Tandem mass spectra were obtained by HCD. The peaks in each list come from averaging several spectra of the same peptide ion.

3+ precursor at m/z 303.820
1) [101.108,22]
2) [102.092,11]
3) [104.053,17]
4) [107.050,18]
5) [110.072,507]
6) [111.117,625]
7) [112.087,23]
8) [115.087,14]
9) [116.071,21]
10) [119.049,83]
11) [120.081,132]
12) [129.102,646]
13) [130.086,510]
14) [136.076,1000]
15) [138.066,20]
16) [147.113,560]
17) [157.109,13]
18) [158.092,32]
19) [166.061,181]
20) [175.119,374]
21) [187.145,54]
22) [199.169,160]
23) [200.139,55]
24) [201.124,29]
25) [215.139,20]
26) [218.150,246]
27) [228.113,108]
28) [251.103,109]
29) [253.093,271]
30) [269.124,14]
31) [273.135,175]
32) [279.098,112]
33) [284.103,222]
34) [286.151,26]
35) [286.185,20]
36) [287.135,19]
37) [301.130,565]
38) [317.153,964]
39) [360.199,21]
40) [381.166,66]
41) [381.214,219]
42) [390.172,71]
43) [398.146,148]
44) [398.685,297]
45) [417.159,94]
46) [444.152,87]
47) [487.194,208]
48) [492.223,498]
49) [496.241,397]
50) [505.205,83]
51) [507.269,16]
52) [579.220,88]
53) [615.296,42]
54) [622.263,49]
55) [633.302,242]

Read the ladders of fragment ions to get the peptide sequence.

For precursor m/z 303.820 and charge 3+: neutral mass 908.438 Da.

y fragments, read from the C-terminus, starting with one water and one proton (19.018):
y1 147.113: +128.095 = K
y2 218.150: +71.037 = A
y3 381.214: +163.064 = Y
y4 496.241: +115.027 = D
y5 633.302: +137.061 = H
Whole peptide (MH+) minus the last y ion: 276.14 = possibly L/I + Y (order not shown)

So far the sequence reads [276.14]HDYAK, with masses in place of the unread parts.

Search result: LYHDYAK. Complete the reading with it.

LY accounts for the 276.14 gap (calc. 276.147).
Total: 908.439 Da calculated, 908.438 Da from the precursor.

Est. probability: 0.99
Marked peaks:
147.113  y1
218.150  y2
381.214  y3
496.241  y4
633.302  y5
317.153  y5 2+
398.685  y6 2+
129.102  y1-H2O
130.086  y1-NH3
200.139  y2-H2O
201.124  y2-NH3
390.172  y6-NH3 2+
251.103  internal DY-CO
253.093  internal HD
273.135  internal YH-CO
279.098  internal DY
301.130  internal YH
487.194  internal HDYA
579.220  internal YHDY
101.108  immonium K
110.072  immonium H
136.076  immonium Y